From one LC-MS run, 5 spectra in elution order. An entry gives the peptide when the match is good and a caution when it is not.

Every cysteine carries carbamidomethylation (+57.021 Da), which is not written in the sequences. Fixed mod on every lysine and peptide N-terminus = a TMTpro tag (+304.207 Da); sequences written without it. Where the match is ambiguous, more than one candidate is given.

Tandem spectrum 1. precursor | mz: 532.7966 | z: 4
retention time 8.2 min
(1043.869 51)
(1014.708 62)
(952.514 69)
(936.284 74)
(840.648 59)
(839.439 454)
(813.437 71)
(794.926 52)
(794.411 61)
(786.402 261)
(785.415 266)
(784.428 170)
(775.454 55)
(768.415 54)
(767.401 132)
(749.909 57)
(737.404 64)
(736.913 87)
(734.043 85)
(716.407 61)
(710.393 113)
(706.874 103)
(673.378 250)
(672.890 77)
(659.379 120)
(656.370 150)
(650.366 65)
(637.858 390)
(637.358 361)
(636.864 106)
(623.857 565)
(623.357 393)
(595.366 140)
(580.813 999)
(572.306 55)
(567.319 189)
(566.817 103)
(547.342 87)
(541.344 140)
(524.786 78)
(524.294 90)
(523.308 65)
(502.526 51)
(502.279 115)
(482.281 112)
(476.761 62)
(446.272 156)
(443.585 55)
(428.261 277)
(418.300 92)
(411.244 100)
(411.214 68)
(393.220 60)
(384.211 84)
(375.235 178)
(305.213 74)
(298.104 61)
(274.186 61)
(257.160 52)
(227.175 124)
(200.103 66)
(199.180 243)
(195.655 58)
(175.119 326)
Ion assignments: 175.119 is y1, 274.186 is y2, 375.235 is y3, 446.272 is y4, 656.370 is y6, 784.428 is y7, 418.300 is b1, 547.342 is b2, 775.454 is b4, 580.813 is b7^2, 637.358 is b8^2, 736.913 is b10^2, 785.415 is b11^2, 257.160 is y2-NH3, 428.261 is y4-H2O, 541.344 is y5-H2O, 767.401 is y7-NH3, 384.211 is y7-NH3^2, 572.306 is b7-NH3^2, 305.213 is cleaved tag, 637.858 is b8^2 13C
Best hit: LEVERDNLAQD[Dehydrated]LATVR (favoured); alternatively LEVERDNLAQDLAT[Dehydrated]VR (outside chance)

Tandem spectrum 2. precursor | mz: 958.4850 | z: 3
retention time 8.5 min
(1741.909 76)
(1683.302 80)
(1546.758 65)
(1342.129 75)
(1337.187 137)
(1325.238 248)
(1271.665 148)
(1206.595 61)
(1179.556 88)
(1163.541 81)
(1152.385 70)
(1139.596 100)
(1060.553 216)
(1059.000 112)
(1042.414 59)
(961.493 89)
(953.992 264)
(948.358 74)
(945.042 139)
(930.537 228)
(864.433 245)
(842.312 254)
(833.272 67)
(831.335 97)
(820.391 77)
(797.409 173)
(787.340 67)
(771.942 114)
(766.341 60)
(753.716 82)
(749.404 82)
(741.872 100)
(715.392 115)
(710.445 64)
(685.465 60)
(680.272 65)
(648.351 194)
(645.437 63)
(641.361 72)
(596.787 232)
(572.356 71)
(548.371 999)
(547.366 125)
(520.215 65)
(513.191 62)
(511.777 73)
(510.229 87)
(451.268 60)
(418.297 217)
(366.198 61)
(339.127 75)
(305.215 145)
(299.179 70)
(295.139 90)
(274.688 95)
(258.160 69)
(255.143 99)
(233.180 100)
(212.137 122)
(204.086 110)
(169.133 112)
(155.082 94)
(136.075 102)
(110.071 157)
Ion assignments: 548.371 is y2, 274.688 is y2^2, 418.297 is b1, 648.351 is b3, 749.404 is b4, 864.433 is b5, 961.493 is b6, 1060.553 is b7, 1139.596 is b8-H2O, 136.075 is imm Y, 305.215 is cleaved tag
Best hit: LDDTDPVPRGAGSAMSTDAYPK isolated at M+1 (uncertain)

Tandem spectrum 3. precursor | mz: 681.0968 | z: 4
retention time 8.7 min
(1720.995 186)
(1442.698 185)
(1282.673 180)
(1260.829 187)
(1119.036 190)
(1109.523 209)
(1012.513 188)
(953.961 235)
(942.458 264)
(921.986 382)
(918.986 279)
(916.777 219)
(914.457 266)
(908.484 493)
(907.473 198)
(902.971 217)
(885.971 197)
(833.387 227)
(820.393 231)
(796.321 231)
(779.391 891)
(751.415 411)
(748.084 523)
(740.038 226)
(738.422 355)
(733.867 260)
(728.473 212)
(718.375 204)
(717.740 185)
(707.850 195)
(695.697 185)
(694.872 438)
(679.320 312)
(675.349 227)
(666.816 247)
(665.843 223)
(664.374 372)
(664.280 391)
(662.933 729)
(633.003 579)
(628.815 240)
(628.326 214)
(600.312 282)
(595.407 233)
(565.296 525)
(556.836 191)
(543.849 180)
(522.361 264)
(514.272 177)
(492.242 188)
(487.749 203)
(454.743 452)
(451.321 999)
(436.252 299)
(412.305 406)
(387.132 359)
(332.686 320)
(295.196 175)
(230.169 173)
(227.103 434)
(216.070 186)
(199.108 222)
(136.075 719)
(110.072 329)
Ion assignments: 451.321 is y1, 522.361 is y2, 908.484 is y5, 454.743 is y5^2, 436.252 is b1, 565.296 is b2, 664.374 is b3, 779.391 is b4, 942.458 is b5, 914.457 is a5, 387.132 is internal-PEC, 136.075 is imm Y
Best hit: MEVDYSATVDQ[Deamidated]RLPECAK (favoured)

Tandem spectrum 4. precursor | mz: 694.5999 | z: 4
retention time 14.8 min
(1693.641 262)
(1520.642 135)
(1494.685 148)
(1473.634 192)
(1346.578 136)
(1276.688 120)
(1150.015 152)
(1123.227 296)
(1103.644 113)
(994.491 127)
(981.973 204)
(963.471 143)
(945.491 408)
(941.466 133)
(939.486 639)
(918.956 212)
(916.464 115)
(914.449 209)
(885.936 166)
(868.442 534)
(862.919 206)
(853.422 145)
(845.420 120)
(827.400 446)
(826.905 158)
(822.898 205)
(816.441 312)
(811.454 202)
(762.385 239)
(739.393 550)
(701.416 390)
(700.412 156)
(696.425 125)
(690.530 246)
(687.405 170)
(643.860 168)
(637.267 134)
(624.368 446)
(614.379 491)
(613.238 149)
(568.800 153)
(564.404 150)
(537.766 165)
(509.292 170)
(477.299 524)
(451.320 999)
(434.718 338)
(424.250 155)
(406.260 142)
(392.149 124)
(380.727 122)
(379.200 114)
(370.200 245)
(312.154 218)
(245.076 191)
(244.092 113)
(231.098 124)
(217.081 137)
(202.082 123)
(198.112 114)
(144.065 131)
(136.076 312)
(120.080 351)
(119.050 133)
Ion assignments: 451.320 is y1, 614.379 is y2, 701.416 is y3, 816.441 is y4, 945.491 is y5, 762.385 is y10^2, 826.905 is y11^2, 918.956 is y13^2, 406.260 is b1, 477.299 is b2, 624.368 is b3, 739.393 is b4, 868.442 is b5, 939.486 is b6, 853.422 is y12-H2O^2, 217.081 is internal-DE-CO, 244.092 is internal-NE, 245.076 is internal-DE, 120.080 is imm F, 136.076 is imm Y
Best hit: TAFDEAIAELDTLNEDSYK plus a sodium ion in place of a proton (+21.982 Da), site not determined (probable)
Species: Homo sapiens

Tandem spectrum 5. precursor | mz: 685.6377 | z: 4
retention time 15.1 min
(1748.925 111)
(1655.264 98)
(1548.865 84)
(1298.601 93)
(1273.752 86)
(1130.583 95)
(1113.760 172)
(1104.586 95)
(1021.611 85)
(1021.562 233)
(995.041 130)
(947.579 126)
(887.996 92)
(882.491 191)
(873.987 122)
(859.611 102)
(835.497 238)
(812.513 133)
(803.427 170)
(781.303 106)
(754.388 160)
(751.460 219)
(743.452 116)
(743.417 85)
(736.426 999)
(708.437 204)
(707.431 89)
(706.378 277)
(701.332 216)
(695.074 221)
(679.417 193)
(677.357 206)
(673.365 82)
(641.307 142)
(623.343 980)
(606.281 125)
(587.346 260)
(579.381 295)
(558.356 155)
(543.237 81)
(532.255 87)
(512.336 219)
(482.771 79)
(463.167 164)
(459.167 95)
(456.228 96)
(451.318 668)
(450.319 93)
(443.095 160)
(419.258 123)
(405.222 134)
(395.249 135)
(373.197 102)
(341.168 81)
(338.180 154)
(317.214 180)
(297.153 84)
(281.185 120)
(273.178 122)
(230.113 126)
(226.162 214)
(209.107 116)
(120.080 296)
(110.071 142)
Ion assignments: 451.318 is y1, 226.162 is y1^2, 579.381 is y2, 751.460 is y4, 587.346 is y8^2, 419.258 is b1, 623.343 is b3, 736.426 is b4, 835.497 is b5, 1021.562 is b7, 995.041 is b16^2, 947.579 is y6-H2O, 708.437 is a4, 230.113 is internal-TQ, 338.180 is internal-TVH, 110.071 is imm H, 120.080 is imm F
Best hit: NFGIVEGLMTTVHAITATQK (probable)
Explained intensity: 47%
Species: Homo sapiens
Residues whose order the peaks leave open: F2-G3, E6-G7, L8-V12, H13-T16, A17-T18

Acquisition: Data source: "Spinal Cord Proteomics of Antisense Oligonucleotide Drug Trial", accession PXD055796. Source organism: Homo sapiens. Experimental condition: run type: fraction series; material: spinal cord tissue; extract: high-pH reversed-phase peptide fraction; fraction: 58. The sample was digested using trypsin. Fragment spectra were generated by HCD and measured on Orbitrap Astral.